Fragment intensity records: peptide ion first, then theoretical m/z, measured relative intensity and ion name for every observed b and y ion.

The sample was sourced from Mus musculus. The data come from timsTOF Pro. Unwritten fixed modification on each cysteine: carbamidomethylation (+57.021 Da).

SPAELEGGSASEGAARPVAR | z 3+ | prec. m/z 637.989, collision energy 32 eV
	(385.172) 47 <b4>
	(399.241) 31 <y8 2+>
	(442.277) 10 <y4>
	(463.762) 15 <y9 2+>
	(498.256) 31 <b5>
	(507.278) 13 <y10 2+>
	(542.797) 12 <y11 2+>
	(586.313) 11 <y12 2+>
	(614.823) 21 <y13 2+>
	(627.298) 21 <b6>
	(643.334) 100 <y14 2+>
	(669.415) 16 <y6>
	(684.320) 7 <b7>
	(707.855) 85 <y15 2+>
	(741.341) 19 <b8>
	(764.397) 48 <y16 2+>
	(797.474) 10 <y8>
	(828.919) 20 <y17 2+>
	(864.437) 38 <y18 2+>
	(899.411) 19 <b10>
	(912.964) 23 <y19 2+>

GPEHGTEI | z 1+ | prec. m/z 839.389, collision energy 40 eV
	(421.183) 34 <b4>
	(478.204) 48 <b5>
	(556.273) 53 <y5>
	(579.252) 100 <b6>
	(685.315) 47 <y6>
	(708.295) 99 <b7>
	(782.368) 38 <y7>

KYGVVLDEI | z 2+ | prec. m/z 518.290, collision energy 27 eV
	(349.187) 13 <b3>
	(376.171) 10 <y3>
	(448.255) 28 <b4>
	(489.255) 16 <y4>
	(547.324) 70 <b5>
	(588.324) 9 <y5>
	(660.408) 70 <b6>
	(687.392) 5 <y6>
	(744.414) 5 <y7>
	(775.435) 100 <b7>
	(904.477) 58 <b8>
	(907.477) 10 <y8>

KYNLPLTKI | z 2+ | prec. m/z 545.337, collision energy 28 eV
	(361.245) 58 <y3>
	(474.329) 16 <y4>
	(519.293) 44 <b4>
	(571.381) 100 <y5>
	(616.345) 70 <b5>
	(684.465) 30 <y6>
	(729.429) 34 <b6>
	(798.508) 28 <y7>
	(830.477) 60 <b7>
	(958.572) 50 <b8>
	(961.572) 27 <y8>

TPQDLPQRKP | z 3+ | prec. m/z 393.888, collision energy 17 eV
	(369.735) 44 <y6 2+>
	(400.267) 18 <y3>
	(427.248) 48 <y7 2+>
	(442.193) 17 <b4>
	(491.277) 45 <y8 2+>
	(528.325) 46 <y4>
	(539.804) 100 <y9 2+>
	(555.277) 60 <b5>
	(625.378) 48 <y5>
	(738.462) 10 <y6>
	(853.489) 20 <y7>

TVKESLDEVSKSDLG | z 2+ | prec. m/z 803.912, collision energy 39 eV
	(304.150) 11 <y3>
	(329.218) 52 <b3>
	(458.261) 25 <b4>
	(519.277) 49 <y5>
	(545.293) 48 <b5>
	(606.309) 53 <y6>
	(658.377) 53 <b6>
	(705.378) 39 <y7>
	(773.404) 50 <b7>
	(834.420) 81 <y8>
	(902.447) 56 <b8>
	(949.447) 100 <y9>
	(1001.515) 35 <b9>
	(1062.531) 18 <y10>
	(1088.547) 71 <b10>

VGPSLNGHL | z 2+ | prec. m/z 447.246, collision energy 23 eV
	(326.182) 47 <y3>
	(341.182) 58 <b4>
	(440.225) 52 <y4>
	(553.309) 46 <y5>
	(640.341) 100 <y6>
	(737.394) 49 <y7>
	(794.416) 70 <y8>

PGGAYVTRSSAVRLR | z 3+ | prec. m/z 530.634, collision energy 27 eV
	(444.304) 20 <y3>
	(446.203) 29 <b5>
	(523.315) 36 <y9 2+>
	(545.272) 12 <b6>
	(572.849) 68 <y10 2+>
	(651.849) 35 <b13 2+>
	(654.381) 46 <y11 2+>
	(689.899) 37 <y12 2+>
	(701.442) 24 <y6>
	(708.391) 59 <b14 2+>
	(718.410) 55 <y13 2+>
	(746.921) 100 <y14 2+>
	(976.485) 19 <b10>

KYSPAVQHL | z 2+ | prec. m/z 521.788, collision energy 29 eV
	(379.198) 21 <b3>
	(397.219) 37 <y3>
	(476.250) 27 <b4>
	(496.288) 35 <y4>
	(547.287) 17 <b5>
	(567.325) 29 <y5>
	(646.356) 23 <b6>
	(664.378) 73 <y6>
	(751.410) 100 <y7>
	(774.414) 55 <b7>
	(911.473) 9 <b8>
	(914.473) 48 <y8>

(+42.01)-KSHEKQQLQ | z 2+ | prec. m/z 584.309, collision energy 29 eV
	(388.219) 47 <y3>
	(395.204) 41 <b3>
	(516.278) 42 <y4>
	(524.246) 74 <b4>
	(644.373) 45 <y5>
	(652.341) 72 <b5>
	(780.400) 84 <b6>
	(908.458) 100 <b7>
	(910.474) 36 <y7>
	(997.506) 6 <y8>

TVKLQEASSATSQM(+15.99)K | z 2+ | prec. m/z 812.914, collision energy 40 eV
	(329.218) 75 <b3>
	(442.302) 44 <b4>
	(509.239) 31 <y4>
	(570.361) 100 <b5>
	(610.286) 47 <y5>
	(681.324) 44 <y6>
	(699.404) 53 <b6>
	(768.356) 27 <y7>
	(770.441) 48 <b7>
	(855.388) 38 <y8>
	(857.473) 9 <b8>
	(926.425) 21 <y9>
	(1015.542) 27 <b10>
	(1055.467) 40 <y10>

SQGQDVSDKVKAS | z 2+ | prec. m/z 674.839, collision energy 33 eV
	(305.182) 30 <y3>
	(404.250) 22 <y4>
	(516.205) 38 <b5>
	(615.273) 43 <b6>
	(702.305) 29 <b7>
	(734.404) 100 <y7>
	(817.332) 7 <b8>
	(833.473) 9 <y8>
	(945.427) 7 <b9>
	(948.500) 33 <y9>
	(1044.496) 16 <b10>
	(1076.558) 28 <y10>